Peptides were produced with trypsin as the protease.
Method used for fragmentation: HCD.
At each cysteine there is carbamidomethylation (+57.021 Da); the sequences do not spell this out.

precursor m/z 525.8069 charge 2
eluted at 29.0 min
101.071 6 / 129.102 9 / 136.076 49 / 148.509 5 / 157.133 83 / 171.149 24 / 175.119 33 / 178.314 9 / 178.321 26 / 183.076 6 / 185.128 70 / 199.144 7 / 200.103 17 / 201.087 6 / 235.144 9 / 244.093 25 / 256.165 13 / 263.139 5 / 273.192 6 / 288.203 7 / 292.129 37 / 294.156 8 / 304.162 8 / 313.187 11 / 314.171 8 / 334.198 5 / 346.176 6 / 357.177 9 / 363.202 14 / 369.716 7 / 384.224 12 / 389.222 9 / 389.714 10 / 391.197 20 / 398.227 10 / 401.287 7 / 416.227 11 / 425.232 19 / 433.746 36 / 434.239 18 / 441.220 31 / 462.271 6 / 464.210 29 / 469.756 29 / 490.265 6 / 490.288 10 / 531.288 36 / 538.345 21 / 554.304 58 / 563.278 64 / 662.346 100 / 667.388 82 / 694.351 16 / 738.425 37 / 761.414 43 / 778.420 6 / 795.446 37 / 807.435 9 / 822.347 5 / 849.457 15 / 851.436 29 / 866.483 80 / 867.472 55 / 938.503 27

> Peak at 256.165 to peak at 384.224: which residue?
A difference of 128.059 is observed; it matches glutamine (Q), residue mass 128.059.

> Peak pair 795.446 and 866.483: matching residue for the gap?
The peaks are 71.037 apart, matching alanine (A) with residue mass 71.037.

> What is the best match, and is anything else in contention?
{"ALAQIIHER": 0.99}

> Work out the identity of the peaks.
immonium Q: 101.071
a2: 157.133
y1: 175.119
b2: 185.128
int AQ: 200.103
b3: 256.165
y2: 304.162
int LAQ: 313.187
y5++: 334.198
b4: 384.224
y6-H2O++: 389.222
y6-NH3++: 389.714
y6++: 398.227
y7-NH3++: 425.232
y7++: 433.746
y3: 441.220
y8++: 490.288
y4: 554.304
y5: 667.388
y6-NH3: 778.420
y6: 795.446
y7-NH3: 849.457
y7: 866.483
Looks chimeric with: LAEAEHLLR (2+, m/z 526.30): y2 288.203, b3 314.171, y3 401.287, y4 538.345, y6 738.425, y7 867.472, y8 938.503